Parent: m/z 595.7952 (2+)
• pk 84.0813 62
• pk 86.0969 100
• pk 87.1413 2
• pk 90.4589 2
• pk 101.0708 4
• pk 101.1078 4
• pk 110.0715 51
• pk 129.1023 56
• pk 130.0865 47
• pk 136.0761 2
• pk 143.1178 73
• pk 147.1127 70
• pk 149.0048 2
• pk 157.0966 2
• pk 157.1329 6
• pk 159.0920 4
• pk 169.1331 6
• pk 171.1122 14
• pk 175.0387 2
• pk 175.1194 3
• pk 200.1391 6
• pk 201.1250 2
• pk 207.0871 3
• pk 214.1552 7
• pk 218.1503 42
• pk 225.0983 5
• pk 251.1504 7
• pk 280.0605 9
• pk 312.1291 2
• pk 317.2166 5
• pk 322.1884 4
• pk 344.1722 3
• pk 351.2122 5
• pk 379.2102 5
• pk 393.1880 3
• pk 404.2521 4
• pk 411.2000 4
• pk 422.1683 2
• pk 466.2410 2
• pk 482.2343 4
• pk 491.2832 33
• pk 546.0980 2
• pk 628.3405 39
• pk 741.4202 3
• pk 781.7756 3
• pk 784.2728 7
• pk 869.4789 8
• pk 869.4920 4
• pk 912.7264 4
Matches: unknown

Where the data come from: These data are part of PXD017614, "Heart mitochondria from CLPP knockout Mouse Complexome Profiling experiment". Sample organism: Mus musculus. Conditions of this sample: material: heart mitochondria; extract: digitonin, BN-PAGE gel slices. Peptides were generated by digestion with trypsin. The mass spectrometer used for acquisition was Q Exactive. These are deconvoluted peaks, so an ion of higher charge, the precursor included, can appear at its 1+ m/z.